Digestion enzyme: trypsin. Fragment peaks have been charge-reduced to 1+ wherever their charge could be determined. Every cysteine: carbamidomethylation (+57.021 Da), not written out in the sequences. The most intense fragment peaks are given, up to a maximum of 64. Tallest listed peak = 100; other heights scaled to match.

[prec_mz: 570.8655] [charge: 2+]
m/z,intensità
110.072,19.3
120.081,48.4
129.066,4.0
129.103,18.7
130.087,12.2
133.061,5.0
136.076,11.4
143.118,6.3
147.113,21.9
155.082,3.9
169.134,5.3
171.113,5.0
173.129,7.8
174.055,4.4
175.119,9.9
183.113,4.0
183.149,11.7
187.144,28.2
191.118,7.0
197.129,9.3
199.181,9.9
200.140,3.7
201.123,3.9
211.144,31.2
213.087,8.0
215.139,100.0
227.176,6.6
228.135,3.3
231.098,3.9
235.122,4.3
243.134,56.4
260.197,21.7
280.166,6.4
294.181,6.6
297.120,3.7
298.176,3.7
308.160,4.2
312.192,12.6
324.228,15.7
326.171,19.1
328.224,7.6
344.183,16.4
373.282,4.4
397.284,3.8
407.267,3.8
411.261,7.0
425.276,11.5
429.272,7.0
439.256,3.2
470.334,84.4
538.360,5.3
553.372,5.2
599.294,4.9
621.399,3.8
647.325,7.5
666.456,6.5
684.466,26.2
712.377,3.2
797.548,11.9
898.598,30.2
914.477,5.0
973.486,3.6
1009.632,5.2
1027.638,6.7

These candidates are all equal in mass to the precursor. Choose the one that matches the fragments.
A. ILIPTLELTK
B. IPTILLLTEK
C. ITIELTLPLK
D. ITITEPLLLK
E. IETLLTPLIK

It's E: IETLLTPLIK.

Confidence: secure
Fragment ions: 129.10 -> y1-H2O; 130.09 -> y1-NH3; 147.11 -> y1; 183.15 -> int PL-CO; 199.18 -> int LL-CO; 211.14 -> int PL; 213.09 -> int ET-H2O; 215.14 -> a2; 227.18 -> int LL; 231.10 -> int ET; 243.13 -> b2; 260.20 -> y2; 294.18 -> int LTP-H2O; 312.19 -> int LTP; 324.23 -> int PLI; 326.17 -> b3-H2O; 328.22 -> int TLL; 344.18 -> b3; 373.28 -> y3; 425.28 -> int LLTP; 429.27 -> int TLLT; 439.26 -> b4-H2O; 470.33 -> y4; 553.37 -> y5-H2O; 666.46 -> y6-H2O; 684.47 -> y6; 797.55 -> y7; 898.60 -> y8; 1009.63 -> y9-H2O; 1027.64 -> y9